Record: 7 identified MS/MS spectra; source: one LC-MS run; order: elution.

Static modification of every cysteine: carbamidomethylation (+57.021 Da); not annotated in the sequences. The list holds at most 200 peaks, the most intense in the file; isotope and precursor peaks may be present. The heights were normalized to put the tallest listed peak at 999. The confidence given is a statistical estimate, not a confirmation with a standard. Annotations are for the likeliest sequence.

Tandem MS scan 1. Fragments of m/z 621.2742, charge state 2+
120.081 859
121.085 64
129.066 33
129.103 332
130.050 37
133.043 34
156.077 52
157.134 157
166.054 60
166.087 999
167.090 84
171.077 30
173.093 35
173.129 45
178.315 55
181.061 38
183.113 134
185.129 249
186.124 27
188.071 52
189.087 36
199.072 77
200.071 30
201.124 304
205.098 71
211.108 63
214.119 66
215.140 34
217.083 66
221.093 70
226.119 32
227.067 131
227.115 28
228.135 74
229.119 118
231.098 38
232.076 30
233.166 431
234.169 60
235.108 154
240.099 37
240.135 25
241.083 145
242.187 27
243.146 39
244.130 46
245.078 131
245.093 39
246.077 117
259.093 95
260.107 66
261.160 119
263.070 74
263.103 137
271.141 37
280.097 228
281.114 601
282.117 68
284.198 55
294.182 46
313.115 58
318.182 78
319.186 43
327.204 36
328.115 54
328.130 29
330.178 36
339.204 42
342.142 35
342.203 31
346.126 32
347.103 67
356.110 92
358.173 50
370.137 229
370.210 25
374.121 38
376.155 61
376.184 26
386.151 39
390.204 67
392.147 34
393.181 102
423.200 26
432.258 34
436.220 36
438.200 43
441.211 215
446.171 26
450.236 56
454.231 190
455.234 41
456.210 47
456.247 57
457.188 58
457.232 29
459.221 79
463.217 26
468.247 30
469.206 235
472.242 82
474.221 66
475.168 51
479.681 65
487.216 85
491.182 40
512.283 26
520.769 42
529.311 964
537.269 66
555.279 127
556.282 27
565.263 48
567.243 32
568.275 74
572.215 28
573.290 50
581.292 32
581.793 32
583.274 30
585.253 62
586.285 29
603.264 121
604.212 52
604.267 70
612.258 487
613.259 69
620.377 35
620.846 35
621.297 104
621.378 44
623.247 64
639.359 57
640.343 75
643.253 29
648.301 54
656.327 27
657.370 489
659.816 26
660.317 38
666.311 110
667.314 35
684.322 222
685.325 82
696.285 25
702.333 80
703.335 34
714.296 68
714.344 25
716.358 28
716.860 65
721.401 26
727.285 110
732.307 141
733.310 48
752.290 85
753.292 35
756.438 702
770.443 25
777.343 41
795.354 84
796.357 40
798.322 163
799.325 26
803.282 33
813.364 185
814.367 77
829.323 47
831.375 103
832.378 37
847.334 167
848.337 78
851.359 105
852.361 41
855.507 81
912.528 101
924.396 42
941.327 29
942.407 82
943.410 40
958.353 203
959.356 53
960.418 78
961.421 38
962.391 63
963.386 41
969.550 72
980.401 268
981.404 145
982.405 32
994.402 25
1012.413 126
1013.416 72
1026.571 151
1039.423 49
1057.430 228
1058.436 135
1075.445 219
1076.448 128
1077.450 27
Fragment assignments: 166.087 y1 +F; 281.114 y2 +D; 1012.413 y8; 229.119 b2 +EV; 472.242 b4 +KD; 573.290 b5 +T; 702.333 b6 +E; 831.375 b7 +E; 960.418 b8 +E; 1075.445 b9 +D; 263.103 y2-H2O; 392.147 y3-H2O; 994.402 y8-H2O; 211.108 b2-H2O; 339.204 b3-H2O; 454.231 b4-H2O; 555.279 b5-H2O; 684.322 b6-H2O; 813.364 b7-H2O; 942.407 b8-H2O; 1057.430 b9-H2O; 201.124 a2; 612.258 parent-NH3²⁺; 328.115 int DTE-H2O; 346.126 int DTE; 356.110 int EED-H2O; 374.121 int EED; 474.221 int KDTE; 475.168 int DTEE; 120.081 Imm-F; 121.085 Imm-F iso1; 167.090 y1 iso1; 282.117 y2 iso1; 455.234 b4-H2O iso1; 556.282 b5-H2O iso1; 685.325 b6-H2O iso1; 703.335 b6 iso1; 814.367 b7-H2O iso1; 832.378 b7 iso1; 943.410 b8-H2O iso1; 961.421 b8 iso1; 1013.416 y8 iso1; 1058.436 b9-H2O iso1; 1076.448 b9 iso1; 1077.450 b9 iso2
Proposed sequence: EVKDTEEEDF with an M+1 precursor (confidence 90%)
Explained intensity: 34%
Backbone bonds with an ion: 7 of 9

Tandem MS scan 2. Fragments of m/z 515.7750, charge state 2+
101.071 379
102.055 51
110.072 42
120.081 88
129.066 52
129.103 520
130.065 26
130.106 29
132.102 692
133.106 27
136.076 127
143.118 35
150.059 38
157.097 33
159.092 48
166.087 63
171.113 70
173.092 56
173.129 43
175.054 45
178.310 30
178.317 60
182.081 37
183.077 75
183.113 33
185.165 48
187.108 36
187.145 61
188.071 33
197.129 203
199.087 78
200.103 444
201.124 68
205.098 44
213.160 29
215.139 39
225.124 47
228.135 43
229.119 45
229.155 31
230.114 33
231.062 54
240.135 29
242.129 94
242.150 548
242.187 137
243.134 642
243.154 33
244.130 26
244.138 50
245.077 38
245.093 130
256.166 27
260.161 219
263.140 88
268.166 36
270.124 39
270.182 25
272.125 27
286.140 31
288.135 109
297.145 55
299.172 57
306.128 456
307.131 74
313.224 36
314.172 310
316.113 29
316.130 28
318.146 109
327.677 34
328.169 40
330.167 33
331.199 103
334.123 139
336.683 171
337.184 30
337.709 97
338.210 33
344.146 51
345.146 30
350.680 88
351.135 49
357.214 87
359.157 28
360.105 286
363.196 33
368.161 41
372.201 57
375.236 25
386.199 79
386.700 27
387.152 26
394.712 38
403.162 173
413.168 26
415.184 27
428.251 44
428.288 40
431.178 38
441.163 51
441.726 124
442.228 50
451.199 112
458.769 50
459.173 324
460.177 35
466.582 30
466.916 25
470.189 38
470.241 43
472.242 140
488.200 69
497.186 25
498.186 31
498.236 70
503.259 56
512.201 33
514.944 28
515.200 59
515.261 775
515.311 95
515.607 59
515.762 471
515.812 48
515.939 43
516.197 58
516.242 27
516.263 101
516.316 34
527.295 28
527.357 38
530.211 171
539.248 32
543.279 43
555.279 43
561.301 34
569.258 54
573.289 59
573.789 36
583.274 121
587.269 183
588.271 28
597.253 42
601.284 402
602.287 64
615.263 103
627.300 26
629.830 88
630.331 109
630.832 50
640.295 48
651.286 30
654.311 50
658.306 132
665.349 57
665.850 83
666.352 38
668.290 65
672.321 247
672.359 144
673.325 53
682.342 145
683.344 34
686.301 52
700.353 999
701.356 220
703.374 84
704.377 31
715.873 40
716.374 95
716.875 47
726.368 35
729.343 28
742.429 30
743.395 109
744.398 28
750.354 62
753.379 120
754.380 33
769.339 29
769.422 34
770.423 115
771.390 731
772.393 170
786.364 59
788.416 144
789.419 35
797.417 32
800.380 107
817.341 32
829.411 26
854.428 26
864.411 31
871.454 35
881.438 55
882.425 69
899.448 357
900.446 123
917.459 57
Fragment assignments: 132.102 y1 +L; 260.161 y2 +Q; 331.199 y3 +A; 917.459 y8; 242.187 b2 +LK; 357.214 b3 +D; 472.242 b4 +D; 601.284 b5 +E; 700.353 b6 +V; 350.680 b6²⁺; 771.390 b7 +A; 386.199 b7²⁺; 899.448 b8 +Q; 242.150 y2-H2O; 243.134 y2-NH3; 314.172 y3-NH3; 583.274 b5-H2O; 682.342 b6-H2O; 753.379 b7-H2O; 881.438 b8-H2O; 882.425 b8-NH3; 573.289 a5; 672.359 a6; 743.395 a7; 871.454 a8; 299.172 int VAQ; 344.146 int DEV; 359.157 int KDD; 360.105 int DDE; 415.184 int DEVA; 459.173 int DDEV; 488.200 int KDDE; 101.071 Imm-Q; 102.055 Imm-E; 133.106 y1 iso1; 243.154 y2-H2O iso1; 244.138 y2-NH3 iso1; 386.700 b7²⁺ iso1; 460.177 int DDEV iso1; 602.287 b5 iso1; 683.344 b6-H2O iso1; 701.356 b6 iso1; 744.398 a7 iso1; 754.380 b7-H2O iso1; 772.393 b7 iso1; 900.446 b8 iso1
Proposed sequence: LKDDEVAQL (confidence 99%)
Explained intensity: 43%
Backbone bonds with an ion: 8 of 8
Peptide ends: one end was not made by the enzyme

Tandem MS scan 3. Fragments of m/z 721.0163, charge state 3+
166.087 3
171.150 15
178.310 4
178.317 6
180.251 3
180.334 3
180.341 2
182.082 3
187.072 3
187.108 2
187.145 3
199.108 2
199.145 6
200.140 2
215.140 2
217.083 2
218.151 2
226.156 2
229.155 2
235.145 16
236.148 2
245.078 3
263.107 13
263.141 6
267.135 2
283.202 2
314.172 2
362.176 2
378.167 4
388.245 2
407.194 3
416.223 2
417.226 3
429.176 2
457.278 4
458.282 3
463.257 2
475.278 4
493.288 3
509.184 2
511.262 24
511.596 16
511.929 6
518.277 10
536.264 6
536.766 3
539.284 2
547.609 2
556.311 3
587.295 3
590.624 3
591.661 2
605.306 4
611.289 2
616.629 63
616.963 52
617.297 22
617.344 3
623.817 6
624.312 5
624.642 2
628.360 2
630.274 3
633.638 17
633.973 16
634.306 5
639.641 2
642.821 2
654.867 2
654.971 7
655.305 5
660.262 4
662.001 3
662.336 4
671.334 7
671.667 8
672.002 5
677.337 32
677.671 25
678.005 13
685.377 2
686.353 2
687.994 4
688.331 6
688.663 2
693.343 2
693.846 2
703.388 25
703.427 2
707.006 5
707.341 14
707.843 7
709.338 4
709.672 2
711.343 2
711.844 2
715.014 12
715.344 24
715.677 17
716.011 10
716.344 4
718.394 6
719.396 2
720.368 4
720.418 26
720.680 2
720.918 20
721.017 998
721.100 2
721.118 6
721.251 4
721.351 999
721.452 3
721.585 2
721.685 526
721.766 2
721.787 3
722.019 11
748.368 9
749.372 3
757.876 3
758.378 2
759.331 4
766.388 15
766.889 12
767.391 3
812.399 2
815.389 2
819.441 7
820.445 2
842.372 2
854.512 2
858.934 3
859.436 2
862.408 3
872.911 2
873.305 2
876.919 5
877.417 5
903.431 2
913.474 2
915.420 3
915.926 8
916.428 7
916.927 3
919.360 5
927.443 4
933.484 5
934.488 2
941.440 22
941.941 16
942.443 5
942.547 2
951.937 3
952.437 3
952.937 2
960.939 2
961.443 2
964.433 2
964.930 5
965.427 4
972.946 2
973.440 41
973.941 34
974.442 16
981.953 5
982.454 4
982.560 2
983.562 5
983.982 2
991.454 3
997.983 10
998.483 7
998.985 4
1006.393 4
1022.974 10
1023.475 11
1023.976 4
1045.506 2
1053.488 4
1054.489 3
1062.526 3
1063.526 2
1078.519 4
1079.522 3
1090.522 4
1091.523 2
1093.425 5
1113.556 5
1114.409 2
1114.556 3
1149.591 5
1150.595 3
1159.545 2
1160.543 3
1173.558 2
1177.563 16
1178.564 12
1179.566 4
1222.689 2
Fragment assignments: 263.141 y2 +LM; 677.337 y5 +REE; 748.368 y6 +A; 991.454 y8 +NE; 1090.522 y9 +V; 623.817 y10²⁺ +R; 688.331 y11²⁺ +E; 766.388 y12²⁺ +R; 616.629 y15³⁺ +SND; 981.953 y16²⁺ +D; 654.971 y16³⁺; 687.994 y17³⁺ +V; 199.145 b2 +VV; 314.172 b3 +D; 630.274 b6 +SND; 915.420 b8 +RE; 536.264 b9²⁺ +R; 642.821 b11²⁺ +VN; 707.341 b12²⁺ +E; 973.440 y8-H2O; 757.876 y12-NH3²⁺; 815.389 y13-NH3²⁺; 915.926 y15-NH3²⁺; 972.946 y16-H2O²⁺; 1022.974 y17-NH3²⁺; 812.399 b14-NH3²⁺; 876.919 b15-NH3²⁺; 941.440 b16-NH3²⁺; 997.983 b17-NH3²⁺; 171.150 a2; 715.014 parent-H2O³⁺; 715.344 parent-NH3³⁺; 721.017 parent³⁺; 536.766 b9²⁺ iso1; 616.963 y15³⁺ iso1; 617.297 y15³⁺ iso2; 624.312 y10²⁺ iso1; 655.305 y16³⁺ iso1; 707.843 b12²⁺ iso1; 715.677 parent-NH3³⁺ iso1; 716.011 parent-NH3³⁺ iso2; 716.344 parent-NH3³⁺ iso3; 749.372 y6 iso1; 758.378 y12-NH3²⁺ iso1; 766.889 y12²⁺ iso1; 767.391 y12²⁺ iso2; 877.417 b15-NH3²⁺ iso1; 916.428 y15-NH3²⁺ iso1; 916.927 y15-NH3²⁺ iso2; 941.941 b16-NH3²⁺ iso1; 942.443 b16-NH3²⁺ iso2; 974.442 y8-H2O iso1; 982.454 y16²⁺ iso1; 998.483 b17-NH3²⁺ iso1; 998.985 b17-NH3²⁺ iso2; 1023.475 y17-NH3²⁺ iso1; 1023.976 y17-NH3²⁺ iso2; 1091.523 y9 iso1
Proposed sequence: VVDSNDRERVNEAREELM (confidence 99%)
Explained intensity: 42%
Backbone bonds with an ion: 12 of 17
Peptide ends: one end was not made by the enzyme

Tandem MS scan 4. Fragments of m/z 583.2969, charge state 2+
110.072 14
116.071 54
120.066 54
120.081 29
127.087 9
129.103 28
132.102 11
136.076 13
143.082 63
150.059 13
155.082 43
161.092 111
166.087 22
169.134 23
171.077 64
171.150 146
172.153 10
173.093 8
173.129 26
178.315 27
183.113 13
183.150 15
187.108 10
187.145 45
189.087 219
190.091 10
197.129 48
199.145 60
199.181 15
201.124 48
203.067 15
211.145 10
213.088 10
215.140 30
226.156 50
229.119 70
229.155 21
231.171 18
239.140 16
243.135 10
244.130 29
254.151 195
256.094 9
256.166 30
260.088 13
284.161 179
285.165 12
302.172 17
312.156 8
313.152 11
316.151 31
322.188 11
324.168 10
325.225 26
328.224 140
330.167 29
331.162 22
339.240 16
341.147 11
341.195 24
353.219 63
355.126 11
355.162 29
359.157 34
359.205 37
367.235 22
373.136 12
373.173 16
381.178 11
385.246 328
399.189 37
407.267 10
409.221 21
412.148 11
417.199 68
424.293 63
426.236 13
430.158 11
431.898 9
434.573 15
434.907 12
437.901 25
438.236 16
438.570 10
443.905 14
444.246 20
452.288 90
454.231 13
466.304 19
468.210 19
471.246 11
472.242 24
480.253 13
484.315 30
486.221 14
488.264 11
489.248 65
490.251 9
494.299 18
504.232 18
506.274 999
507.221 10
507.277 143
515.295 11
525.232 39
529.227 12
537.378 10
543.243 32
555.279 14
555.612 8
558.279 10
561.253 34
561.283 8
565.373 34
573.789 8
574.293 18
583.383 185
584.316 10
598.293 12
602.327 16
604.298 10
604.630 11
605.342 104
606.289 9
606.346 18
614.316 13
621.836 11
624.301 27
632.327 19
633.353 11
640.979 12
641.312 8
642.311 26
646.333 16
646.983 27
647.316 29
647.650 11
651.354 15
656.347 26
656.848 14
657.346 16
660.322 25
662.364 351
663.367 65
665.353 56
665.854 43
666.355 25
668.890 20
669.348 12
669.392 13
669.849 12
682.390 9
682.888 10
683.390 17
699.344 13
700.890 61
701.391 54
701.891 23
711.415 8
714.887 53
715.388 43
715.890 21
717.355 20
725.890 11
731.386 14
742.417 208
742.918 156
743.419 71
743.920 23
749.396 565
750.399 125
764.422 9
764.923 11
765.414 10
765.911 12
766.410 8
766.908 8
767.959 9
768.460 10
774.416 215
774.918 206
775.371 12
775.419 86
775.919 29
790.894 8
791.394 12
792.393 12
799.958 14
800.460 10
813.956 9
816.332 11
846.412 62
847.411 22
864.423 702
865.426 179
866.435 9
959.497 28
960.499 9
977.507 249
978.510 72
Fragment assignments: 166.087 y1 +F; 322.188 y2 +R; 409.221 y3 +S; 506.274 y4 +P; 605.342 y5 +V; 662.364 y6 +G; 749.396 y7 +S; 417.199 b4; 504.232 b5 +S; 561.253 b6 +G; 660.322 b7 +V; 488.264 y4-H2O; 489.248 y4-NH3; 731.386 y7-H2O; 399.189 b4-H2O; 486.221 b5-H2O; 543.243 b6-H2O; 642.311 b7-H2O; 632.327 a7; 574.293 parent-H2O²⁺; 244.130 int SGV; 254.151 int GVP; 284.161 int VPS; 312.156 int SLE-H2O; 330.167 int SLE; 341.195 int PSR; 373.173 int ESGV; 120.081 Imm-F; 285.165 int VPS iso1; 490.251 y4-NH3 iso1; 507.277 y4 iso1; 606.346 y5 iso1; 663.367 y6 iso1; 750.399 y7 iso1
Proposed sequence: SSLESGVPSRF (confidence 98%)
Explained intensity: 34%
Backbone bonds with an ion: 7 of 10
Peptide ends: one end was not made by the enzyme

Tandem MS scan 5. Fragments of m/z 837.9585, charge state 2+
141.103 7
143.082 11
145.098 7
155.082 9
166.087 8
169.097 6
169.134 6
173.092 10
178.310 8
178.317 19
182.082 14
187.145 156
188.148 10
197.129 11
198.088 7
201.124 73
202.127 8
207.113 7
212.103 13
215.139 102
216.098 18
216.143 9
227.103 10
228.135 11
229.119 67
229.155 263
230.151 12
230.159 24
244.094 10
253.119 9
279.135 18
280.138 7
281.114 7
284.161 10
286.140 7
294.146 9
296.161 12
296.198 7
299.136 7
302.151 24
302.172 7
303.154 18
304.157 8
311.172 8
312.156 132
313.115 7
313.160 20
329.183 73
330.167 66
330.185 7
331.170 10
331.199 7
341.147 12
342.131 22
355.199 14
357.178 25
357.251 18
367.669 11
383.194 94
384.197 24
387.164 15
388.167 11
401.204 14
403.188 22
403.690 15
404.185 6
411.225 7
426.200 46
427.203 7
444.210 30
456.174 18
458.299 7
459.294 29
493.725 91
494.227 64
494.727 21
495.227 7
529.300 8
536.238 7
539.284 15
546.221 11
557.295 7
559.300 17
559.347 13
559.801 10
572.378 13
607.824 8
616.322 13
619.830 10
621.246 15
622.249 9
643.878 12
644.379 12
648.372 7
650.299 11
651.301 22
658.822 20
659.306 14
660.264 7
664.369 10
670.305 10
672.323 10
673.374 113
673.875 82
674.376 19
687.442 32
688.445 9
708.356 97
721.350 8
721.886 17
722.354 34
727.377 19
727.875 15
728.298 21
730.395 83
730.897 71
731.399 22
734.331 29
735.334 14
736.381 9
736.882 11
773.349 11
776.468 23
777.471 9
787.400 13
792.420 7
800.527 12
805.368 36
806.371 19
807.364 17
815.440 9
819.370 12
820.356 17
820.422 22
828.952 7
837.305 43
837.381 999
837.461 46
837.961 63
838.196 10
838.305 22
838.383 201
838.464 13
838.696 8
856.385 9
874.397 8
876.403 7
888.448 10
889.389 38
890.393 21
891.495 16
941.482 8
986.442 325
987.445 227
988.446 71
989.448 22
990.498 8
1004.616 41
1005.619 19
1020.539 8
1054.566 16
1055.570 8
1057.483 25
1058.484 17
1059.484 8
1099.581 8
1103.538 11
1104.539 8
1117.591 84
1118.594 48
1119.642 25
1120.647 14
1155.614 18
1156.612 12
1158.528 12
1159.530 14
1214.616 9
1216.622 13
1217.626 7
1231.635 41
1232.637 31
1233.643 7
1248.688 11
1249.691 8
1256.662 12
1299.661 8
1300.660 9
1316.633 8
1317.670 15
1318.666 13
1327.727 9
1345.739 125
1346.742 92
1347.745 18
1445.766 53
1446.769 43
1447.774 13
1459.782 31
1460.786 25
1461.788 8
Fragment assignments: 229.155 y2 +PL; 357.251 y3 +K; 458.299 y4 +T; 559.347 y5 +T; 687.442 y6 +K; 800.527 y7 +I; 1004.616 y9 +GF; 1119.642 y10 +D; 1248.688 y11 +E; 1345.739 y12 +P; 673.374 y12²⁺; 1459.782 y13 +N; 730.395 y13²⁺; 215.139 b2 +TI; 329.183 b3 +N; 670.305 b6 +PED; 874.397 b8 +GF; 1216.622 b11 +IKT; 1317.670 b12 +T; 1445.766 b13 +K; 1327.727 y12-H2O; 664.369 y12-H2O²⁺; 721.886 y13-NH3²⁺; 197.129 b2-H2O; 311.172 b3-H2O; 312.156 b3-NH3; 856.385 b8-H2O; 1299.661 b12-H2O; 187.145 a2; 828.952 parent-NH3²⁺; 837.461 parent²⁺; 212.103 int NP; 227.103 int PE; 228.135 int IN; 230.151 int KT; 331.199 int KTT; 341.147 int NPE; 342.131 int PED; 456.174 int NPED; 459.294 int KTTK; 546.221 int PEDGF; 659.306 int PEDGFI; 188.148 a2 iso1; 216.143 b2 iso1; 230.159 y2 iso1; 313.160 b3-NH3 iso1; 330.185 b3 iso1; 673.875 y12²⁺ iso1; 674.376 y12²⁺ iso2; 688.445 y6 iso1; 730.897 y13²⁺ iso1; 731.399 y13²⁺ iso2; 837.961 parent²⁺ iso1; 1005.619 y9 iso1; 1120.647 y10 iso1; 1217.626 b11 iso1; 1249.691 y11 iso1; 1300.660 b12-H2O iso1; 1318.666 b12 iso1; 1346.742 y12 iso1; 1347.745 y12 iso2; 1446.769 b13 iso1; 1447.774 b13 iso2; 1460.786 y13 iso1; 1461.788 y13 iso2
Proposed sequence: TINPEDGFIKTTKPL with an M+1 precursor (confidence 99%)
Explained intensity: 35%
Backbone bonds with an ion: 11 of 14

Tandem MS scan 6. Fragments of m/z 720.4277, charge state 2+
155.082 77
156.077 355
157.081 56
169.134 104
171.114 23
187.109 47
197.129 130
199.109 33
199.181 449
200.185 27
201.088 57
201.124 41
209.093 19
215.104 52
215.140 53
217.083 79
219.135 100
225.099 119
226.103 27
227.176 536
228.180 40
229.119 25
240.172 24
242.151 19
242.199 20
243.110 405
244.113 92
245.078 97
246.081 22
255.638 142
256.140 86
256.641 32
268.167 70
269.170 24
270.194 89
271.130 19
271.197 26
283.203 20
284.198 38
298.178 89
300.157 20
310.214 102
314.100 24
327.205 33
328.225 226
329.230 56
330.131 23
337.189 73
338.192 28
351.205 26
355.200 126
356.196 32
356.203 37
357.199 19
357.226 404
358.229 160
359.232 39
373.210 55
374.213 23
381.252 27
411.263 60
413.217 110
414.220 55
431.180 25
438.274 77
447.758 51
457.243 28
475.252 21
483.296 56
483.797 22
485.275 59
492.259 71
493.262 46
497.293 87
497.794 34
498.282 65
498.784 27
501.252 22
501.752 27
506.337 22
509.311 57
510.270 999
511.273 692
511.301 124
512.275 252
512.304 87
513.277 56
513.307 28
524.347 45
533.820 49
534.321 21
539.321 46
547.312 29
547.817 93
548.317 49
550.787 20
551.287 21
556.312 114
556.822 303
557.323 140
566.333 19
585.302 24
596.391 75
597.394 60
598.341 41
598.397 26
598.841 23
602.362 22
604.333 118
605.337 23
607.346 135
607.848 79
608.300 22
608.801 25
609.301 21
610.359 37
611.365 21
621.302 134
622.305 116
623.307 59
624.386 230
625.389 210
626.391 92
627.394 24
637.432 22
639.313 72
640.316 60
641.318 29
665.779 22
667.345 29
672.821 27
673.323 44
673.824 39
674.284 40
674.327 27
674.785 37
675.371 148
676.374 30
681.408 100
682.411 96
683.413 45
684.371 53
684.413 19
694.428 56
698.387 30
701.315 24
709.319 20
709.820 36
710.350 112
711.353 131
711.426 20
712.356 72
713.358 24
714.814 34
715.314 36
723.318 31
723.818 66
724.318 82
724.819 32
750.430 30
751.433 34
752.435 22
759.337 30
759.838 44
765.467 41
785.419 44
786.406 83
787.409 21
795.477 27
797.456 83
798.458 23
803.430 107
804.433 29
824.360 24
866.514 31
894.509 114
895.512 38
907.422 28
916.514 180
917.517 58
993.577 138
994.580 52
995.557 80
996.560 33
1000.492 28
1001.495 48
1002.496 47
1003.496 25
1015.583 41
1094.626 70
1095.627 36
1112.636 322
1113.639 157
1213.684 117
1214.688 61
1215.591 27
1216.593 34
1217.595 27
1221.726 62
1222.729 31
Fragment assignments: 219.135 y2 +VT; 547.312 y5 +KAE; 604.333 y6 +G; 675.371 y7 +A; 803.430 y8 +Q; 916.514 y9 +L; 1015.583 y10 +V; 1112.636 y11 +P; 556.822 y11²⁺; 1213.684 y12 +T; 607.346 y12²⁺; 227.176 b2 +LI; 328.225 b3 +T; 524.347 b5 +PV; 637.432 b6 +L; 1221.726 b12; 201.124 y2-H2O; 785.419 y8-H2O; 786.406 y8-NH3; 1094.626 y11-H2O; 547.817 y11-H2O²⁺; 598.341 y12-H2O²⁺; 310.214 b3-H2O; 506.337 b5-H2O; 602.362 b12-H2O²⁺; 199.181 a2; 711.426 parent-H2O²⁺; 298.178 int TPV; 300.157 int AEV; 411.263 int ITPV; 438.274 int PVLQ; 509.311 int PVLQA; 566.333 int PVLQAG; 200.185 a2 iso1; 228.180 b2 iso1; 329.230 b3 iso1; 548.317 y11-H2O²⁺ iso1; 557.323 y11²⁺ iso1; 598.841 y12-H2O²⁺ iso1; 605.337 y6 iso1; 607.848 y12²⁺ iso1; 676.374 y7 iso1; 787.409 y8-NH3 iso1; 804.433 y8 iso1; 917.517 y9 iso1; 1095.627 y11-H2O iso1; 1113.639 y11 iso1; 1214.688 y12 iso1; 1222.729 b12 iso1
Proposed sequence: LITPVLQAGKAEVT (confidence 99%)
Explained intensity: 30%
Backbone bonds with an ion: 9 of 13
Peptide ends: one end was not made by the enzyme

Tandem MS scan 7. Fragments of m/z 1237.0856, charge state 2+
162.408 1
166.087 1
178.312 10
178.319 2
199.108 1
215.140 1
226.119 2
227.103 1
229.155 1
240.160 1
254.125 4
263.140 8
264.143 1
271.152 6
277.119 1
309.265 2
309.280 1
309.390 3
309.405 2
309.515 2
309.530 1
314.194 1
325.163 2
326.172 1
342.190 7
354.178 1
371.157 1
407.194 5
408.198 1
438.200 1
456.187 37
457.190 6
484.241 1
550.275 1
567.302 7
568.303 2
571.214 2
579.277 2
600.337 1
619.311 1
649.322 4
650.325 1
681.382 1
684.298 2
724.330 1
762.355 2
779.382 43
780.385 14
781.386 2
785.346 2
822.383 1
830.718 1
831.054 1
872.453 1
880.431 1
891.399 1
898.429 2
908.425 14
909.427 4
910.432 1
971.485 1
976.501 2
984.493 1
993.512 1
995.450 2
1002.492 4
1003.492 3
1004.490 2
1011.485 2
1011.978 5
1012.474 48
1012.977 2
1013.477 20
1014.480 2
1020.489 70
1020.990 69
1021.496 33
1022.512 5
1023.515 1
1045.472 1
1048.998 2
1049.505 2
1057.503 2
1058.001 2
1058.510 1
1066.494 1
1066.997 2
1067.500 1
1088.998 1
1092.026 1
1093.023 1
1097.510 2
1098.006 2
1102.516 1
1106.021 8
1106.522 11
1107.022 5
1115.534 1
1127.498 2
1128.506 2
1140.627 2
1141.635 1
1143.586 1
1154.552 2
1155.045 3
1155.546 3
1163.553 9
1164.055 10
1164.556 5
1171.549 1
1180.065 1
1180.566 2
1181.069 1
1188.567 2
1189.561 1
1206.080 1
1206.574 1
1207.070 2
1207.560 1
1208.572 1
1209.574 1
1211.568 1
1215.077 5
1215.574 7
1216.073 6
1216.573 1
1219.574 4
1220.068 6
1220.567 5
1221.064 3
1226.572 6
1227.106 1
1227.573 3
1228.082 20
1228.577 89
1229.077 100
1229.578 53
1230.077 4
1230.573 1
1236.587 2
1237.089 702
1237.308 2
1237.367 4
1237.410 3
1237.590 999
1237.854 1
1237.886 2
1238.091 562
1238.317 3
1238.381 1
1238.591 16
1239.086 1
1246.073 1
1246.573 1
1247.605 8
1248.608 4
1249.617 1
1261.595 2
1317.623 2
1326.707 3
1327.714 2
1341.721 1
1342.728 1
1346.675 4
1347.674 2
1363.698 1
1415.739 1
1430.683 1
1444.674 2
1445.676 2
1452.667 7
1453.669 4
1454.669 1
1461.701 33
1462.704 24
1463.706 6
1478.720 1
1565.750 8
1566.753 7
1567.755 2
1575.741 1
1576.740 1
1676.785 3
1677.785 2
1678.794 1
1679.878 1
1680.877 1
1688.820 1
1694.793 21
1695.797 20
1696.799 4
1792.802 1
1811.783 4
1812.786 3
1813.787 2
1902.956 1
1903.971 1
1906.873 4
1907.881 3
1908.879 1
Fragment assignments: 166.087 y1 +F; 263.140 y2 +P; 571.214 y5 +D[Cation:Na]GN; 684.298 y6 +L; 785.346 y7 +T; 898.429 y8 +L; 1012.474 y9 +N; 1127.498 y10 +D; 1226.572 y11 +V; 1452.667 y13 +PE; 1565.750 y14 +L; 1694.793 y15 +E; 1906.873 y17 +PD; 1180.065 y21²⁺; 271.152 b2 +NR; 342.190 b3 +A; 567.302 b5 +PQ; 779.382 b7 +PD; 908.425 b8 +E; 1247.605 b11 +LPE; 1346.675 b12 +V; 1461.701 b13 +D; 1575.741 b14 +N; 1688.820 b15 +L; 1902.956 b17 +TL; 1020.489 b18²⁺ +D[Cation:Na]; 1048.998 b19²⁺ +G; 1106.021 b20²⁺ +N; 1154.552 b21²⁺ +P; 995.450 y9-NH3; 1676.785 y15-H2O; 1792.802 y16-NH3; 1171.549 y21-NH3²⁺; 254.125 b2-NH3; 325.163 b3-NH3; 550.275 b5-NH3; 762.355 b7-NH3; 891.399 b8-NH3; 1444.674 b13-NH3; 1011.485 b18-H2O²⁺; 1011.978 b18-NH3²⁺; 1097.510 b20-NH3²⁺; 314.194 a3; 880.431 a8; 1228.082 parent-H2O²⁺; 1228.577 parent-NH3²⁺; 1237.089 parent²⁺; 199.108 int PE-CO; 215.140 int LT; 226.119 int PQ; 227.103 int PE; 326.172 int PEV; 438.200 int PQPD; 264.143 y2 iso1; 568.303 b5 iso1; 780.385 b7 iso1; 781.386 b7 iso2; 909.427 b8 iso1; 910.432 b8 iso2; 1013.477 y9 iso1; 1014.480 y9 iso2; 1020.990 b18²⁺ iso1; 1021.496 b18²⁺ iso2; 1049.505 b19²⁺ iso1; 1098.006 b20-NH3²⁺ iso1; 1106.522 b20²⁺ iso1; 1107.022 b20²⁺ iso2; 1128.506 y10 iso1; 1155.045 b21²⁺ iso1; 1155.546 b21²⁺ iso2; 1180.566 y21²⁺ iso1; 1181.069 y21²⁺ iso2; 1227.573 y11 iso1; 1229.077 parent-NH3²⁺ iso1; 1229.578 parent-NH3²⁺ iso2; 1230.077 parent-NH3²⁺ iso3; 1248.608 b11 iso1; 1249.617 b11 iso2; 1347.674 b12 iso1; 1445.676 b13-NH3 iso1; 1453.669 y13 iso1; 1454.669 y13 iso2; 1462.704 b13 iso1; 1463.706 b13 iso2; 1566.753 y14 iso1; 1567.755 y14 iso2; 1576.740 b14 iso1; 1677.785 y15-H2O iso1; 1678.794 y15-H2O iso2; 1695.797 y15 iso1; 1696.799 y15 iso2; 1903.971 b17 iso1; 1907.881 y17 iso1; 1908.879 y17 iso2
Proposed sequence: NRAPQPDELPEVDNLTLDGNPF with a sodium ion in place of a proton (+21.982 Da) (unlocalised) (confidence 90%)

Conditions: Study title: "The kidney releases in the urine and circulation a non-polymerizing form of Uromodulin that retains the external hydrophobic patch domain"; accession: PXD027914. Taxon: Homo sapiens. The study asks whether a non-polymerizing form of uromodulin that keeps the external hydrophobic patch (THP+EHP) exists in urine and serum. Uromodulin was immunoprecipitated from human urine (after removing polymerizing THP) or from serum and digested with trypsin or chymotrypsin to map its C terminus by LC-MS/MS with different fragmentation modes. Protease used: chymotrypsin. Peptides were fragmented with HCD.